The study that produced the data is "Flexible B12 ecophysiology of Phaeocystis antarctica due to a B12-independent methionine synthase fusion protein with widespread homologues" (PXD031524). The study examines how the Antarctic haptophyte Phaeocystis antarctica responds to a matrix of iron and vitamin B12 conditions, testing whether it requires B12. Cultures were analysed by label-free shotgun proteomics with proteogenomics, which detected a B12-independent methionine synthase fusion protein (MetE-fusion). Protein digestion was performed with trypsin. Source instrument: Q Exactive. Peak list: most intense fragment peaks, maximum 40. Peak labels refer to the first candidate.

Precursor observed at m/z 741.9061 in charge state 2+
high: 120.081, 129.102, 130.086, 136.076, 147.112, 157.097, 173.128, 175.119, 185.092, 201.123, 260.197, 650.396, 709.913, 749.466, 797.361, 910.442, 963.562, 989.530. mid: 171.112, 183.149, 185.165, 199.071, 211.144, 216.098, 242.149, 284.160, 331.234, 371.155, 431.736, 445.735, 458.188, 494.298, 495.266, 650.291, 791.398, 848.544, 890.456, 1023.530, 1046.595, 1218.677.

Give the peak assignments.
175.119 [y_1] | 650.396 [y_5] | 749.466 [y_6] | 963.562 [y_8] | 201.123 [b_2] | 1046.595 [y_9-CH4SO] | 1218.677 [y_11-CH4SO] | 284.160 [b_3-H2O] | 173.128 [a_2] | 136.076 [imm. Y]

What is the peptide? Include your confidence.
TVTAM[+15.9949]DVVYALKR, high